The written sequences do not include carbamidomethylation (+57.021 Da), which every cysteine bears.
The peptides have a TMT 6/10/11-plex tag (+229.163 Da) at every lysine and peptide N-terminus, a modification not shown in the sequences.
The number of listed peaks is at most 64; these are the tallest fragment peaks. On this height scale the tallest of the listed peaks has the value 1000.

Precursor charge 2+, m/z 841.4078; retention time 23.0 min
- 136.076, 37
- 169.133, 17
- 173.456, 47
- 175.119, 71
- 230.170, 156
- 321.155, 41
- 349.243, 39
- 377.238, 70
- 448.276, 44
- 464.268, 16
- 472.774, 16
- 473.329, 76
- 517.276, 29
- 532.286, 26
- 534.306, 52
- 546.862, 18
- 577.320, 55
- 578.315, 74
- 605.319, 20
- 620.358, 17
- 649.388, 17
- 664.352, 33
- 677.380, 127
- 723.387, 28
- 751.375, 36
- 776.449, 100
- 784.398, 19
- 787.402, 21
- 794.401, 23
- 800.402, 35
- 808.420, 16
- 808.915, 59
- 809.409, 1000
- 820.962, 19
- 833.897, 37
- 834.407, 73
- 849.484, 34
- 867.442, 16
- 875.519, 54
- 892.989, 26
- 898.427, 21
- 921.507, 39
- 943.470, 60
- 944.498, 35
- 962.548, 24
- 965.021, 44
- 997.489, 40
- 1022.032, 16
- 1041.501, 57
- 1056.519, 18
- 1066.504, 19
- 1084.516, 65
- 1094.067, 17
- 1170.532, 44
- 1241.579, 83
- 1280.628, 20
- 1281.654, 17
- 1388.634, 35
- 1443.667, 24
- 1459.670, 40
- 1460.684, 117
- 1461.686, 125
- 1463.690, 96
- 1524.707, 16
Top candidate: FAESSM[Oxidation]YSPVYR
Certainty: 0.90
Close rivals: none in contention
Mods: oxidation on M6
Chemical formula: C73[13C]4H113N16[15N]O23S
Intensity explained: 53%
Cleavages seen: 8 of 11
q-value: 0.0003
Taxon: Arabidopsis thaliana
Neutral mass: 1680.801 Da
Annotated peaks: 136.076 -> Imm-Y; 175.119 -> y1; 230.170 -> intact tag; 321.155 -> y2-NH3; 349.243 -> a1; 377.238 -> b1; 448.276 -> b2; 517.276 -> y4-NH3; 534.306 -> y4; 577.320 -> b3; 664.352 -> b4; 723.387 -> a5; 751.375 -> b5; 784.398 -> y6; 809.409 -> precursor-CH4SO++; 867.442 -> y7-CH4SO; 898.427 -> b6; 997.489 -> b7-CH4SO; 1041.501 -> y9-CH4SO; 1084.516 -> b8-CH4SO; 1241.579 -> y11-CH4SO; 1280.628 -> b10-CH4SO

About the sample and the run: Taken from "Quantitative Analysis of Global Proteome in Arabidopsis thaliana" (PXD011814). Organism of origin: Arabidopsis thaliana. The sample: material: seedling. Digestion was done with trypsin. Run on Q Exactive, fragmented with HCD.